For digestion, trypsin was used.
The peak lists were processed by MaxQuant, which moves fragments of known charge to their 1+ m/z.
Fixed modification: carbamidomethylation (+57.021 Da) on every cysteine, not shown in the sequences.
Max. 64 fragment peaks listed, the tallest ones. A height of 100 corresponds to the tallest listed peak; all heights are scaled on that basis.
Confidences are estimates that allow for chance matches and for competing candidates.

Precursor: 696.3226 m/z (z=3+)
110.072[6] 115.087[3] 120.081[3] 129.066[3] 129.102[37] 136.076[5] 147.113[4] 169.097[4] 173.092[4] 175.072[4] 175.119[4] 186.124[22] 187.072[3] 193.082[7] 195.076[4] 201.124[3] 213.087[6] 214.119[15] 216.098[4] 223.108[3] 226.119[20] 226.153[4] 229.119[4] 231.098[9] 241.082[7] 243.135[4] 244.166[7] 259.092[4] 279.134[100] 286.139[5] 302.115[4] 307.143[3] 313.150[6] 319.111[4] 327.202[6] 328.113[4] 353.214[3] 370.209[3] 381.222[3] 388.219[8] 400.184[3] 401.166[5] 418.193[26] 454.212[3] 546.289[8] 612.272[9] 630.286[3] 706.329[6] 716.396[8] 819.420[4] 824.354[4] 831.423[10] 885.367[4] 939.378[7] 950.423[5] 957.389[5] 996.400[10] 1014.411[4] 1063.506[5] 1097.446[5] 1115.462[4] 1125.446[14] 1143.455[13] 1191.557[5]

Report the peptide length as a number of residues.
It contains 19 residues.

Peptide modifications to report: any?
No, none to report.

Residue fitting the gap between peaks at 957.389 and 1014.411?
A difference of 57.022 is observed; it matches glycine (G), residue mass 57.021.

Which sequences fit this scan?
EESQRPDDGELDGLKPQSS 0.99

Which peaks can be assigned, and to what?
418.193: y4
1125.446: b10-H2O
1143.455: b10
996.400: b9-H2O
831.423: y8
231.098: a2
612.272: b5-H2O
546.289: y5
716.396: y7
939.378: b8-H2O
241.082: b2-H2O
193.082: y2
313.150: internal PQS
401.166: y4-NH3
286.139: internal LDG
957.389: b8
259.092: b2
175.072: y2-H2O
1115.462: a10
1014.411: b9
328.113: b3-H2O
824.354: b7-H2O
630.286: b5
400.184: y4-H2O